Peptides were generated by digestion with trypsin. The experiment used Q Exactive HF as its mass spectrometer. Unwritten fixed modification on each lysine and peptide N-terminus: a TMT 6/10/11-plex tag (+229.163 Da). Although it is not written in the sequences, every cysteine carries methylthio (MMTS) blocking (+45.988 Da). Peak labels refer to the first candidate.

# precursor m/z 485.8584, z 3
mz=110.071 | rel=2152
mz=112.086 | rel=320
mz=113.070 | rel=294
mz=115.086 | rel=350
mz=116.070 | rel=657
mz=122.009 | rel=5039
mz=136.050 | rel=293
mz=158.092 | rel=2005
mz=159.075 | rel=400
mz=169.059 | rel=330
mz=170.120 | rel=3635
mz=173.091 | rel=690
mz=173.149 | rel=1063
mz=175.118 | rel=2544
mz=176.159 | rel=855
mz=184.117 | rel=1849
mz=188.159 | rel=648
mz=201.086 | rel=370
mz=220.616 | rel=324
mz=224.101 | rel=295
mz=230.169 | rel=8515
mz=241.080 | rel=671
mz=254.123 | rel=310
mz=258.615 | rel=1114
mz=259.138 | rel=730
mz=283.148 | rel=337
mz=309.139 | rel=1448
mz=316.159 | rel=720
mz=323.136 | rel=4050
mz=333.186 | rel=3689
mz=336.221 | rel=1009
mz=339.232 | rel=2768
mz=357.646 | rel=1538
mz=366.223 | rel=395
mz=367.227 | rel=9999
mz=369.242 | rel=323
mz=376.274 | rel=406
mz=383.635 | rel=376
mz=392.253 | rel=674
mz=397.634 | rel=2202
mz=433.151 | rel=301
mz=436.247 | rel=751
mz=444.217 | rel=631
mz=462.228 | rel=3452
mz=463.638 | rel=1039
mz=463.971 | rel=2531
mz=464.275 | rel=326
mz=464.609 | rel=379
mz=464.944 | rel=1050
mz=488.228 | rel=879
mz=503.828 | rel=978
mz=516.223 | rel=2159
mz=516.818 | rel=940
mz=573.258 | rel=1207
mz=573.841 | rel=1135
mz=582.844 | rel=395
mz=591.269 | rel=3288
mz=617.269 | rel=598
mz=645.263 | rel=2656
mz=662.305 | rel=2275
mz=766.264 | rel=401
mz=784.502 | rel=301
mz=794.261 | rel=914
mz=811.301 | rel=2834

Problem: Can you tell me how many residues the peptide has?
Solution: The peptide has 10 residues.

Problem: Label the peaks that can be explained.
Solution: [(110.07, "Imm-H"), (112.09, "Imm-R-NH3"), (158.09, "y1-NH3"), (159.08, "int. GT"), (173.09, "int. AE-CO"), (175.12, "y1"), (184.12, "b1++"), (201.09, "int. AE"), (230.17, "whole tag"), (258.62, "b2++"), (259.14, "y2-NH3"), (316.16, "y3-NH3"), (323.14, "b3++"), (333.19, "y3"), (339.23, "a1"), (367.23, "b1"), (397.63, "b4++"), (433.15, "b5++"), (444.22, "y4-H2O"), (462.23, "y4"), (488.23, "a2"), (516.22, "b2"), (573.26, "y5-H2O"), (591.27, "y5"), (617.27, "a3"), (645.26, "b3"), (662.31, "y6"), (766.26, "a4"), (794.26, "b4"), (811.30, "y7")]

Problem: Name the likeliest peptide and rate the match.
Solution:
1) HCECAEEGTR, probability 99%